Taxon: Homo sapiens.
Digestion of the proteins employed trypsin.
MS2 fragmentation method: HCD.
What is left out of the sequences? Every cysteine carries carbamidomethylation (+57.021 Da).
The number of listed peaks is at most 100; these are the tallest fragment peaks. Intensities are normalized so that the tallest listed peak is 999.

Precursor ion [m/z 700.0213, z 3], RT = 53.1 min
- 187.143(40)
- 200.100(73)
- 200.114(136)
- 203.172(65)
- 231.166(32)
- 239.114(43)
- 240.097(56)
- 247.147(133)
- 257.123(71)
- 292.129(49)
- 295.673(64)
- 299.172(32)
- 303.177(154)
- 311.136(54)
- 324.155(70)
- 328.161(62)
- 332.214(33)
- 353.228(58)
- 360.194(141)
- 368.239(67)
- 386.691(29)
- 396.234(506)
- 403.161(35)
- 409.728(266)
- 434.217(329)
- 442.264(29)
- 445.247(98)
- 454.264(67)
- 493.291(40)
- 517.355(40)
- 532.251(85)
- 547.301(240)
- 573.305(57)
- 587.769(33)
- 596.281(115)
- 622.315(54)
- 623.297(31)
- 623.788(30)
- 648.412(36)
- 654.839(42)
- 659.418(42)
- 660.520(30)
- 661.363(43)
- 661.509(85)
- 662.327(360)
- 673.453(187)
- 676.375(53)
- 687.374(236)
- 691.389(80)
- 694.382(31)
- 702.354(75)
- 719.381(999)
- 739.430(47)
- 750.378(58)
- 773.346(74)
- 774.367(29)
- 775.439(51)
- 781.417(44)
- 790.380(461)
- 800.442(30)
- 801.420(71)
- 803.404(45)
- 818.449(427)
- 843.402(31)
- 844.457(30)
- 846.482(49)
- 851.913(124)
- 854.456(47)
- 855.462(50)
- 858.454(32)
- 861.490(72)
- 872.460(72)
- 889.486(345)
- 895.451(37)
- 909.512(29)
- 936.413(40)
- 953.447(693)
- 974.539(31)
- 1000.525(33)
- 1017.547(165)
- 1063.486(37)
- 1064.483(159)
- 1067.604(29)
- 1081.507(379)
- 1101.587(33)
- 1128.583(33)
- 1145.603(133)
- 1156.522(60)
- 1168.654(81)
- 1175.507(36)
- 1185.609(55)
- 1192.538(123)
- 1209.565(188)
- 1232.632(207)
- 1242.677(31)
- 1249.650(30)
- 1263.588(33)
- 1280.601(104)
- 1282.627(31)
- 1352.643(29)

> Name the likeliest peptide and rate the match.
1. (carb)-RPVPPEVAQQYQDIMQR | 99%

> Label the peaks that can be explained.
- 303.18: y2
- 434.22: y3
- 547.30: y4
- 662.33: y5
- 790.38: y6
- 953.45: y7
- 1081.51: y8
- 1209.57: y9
- 1280.60: y10
- 851.91: y14^2+
- 200.11: b1
- 396.23: b3
- 493.29: b4
- 247.15: b4^2+
- 295.67: b5^2+
- 719.38: b6
- 360.19: b6^2+
- 818.45: b7
- 409.73: b7^2+
- 889.49: b8
- 445.25: b8^2+
- 1017.55: b9
- 1145.60: b10
- 573.31: b10^2+
- 654.84: b11^2+
- 386.69: y6-H2O^2+
- 936.41: y7-NH3
- 1063.49: y8-H2O
- 1064.48: y8-NH3
- 532.25: y8-H2O^2+
- 1192.54: y9-NH3
- 596.28: y9-H2O^2+
- 843.40: y14-NH3^2+
- 702.35: b6-NH3
- 800.44: b7-H2O
- 801.42: b7-NH3
- 872.46: b8-NH3
- 1000.53: b9-NH3
- 1128.58: b10-NH3
- 368.24: a3
- 691.39: a6
- 861.49: a8
- 257.12: internal QQ
- 292.13: internal QY
- 299.17: internal VAQ
- 324.16: internal PPE
- 328.16: internal AQQ
- 622.32: internal PPEVAQ

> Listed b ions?
b1, b3, b4, b5, b6, b7, b8, b9, b10 and b11.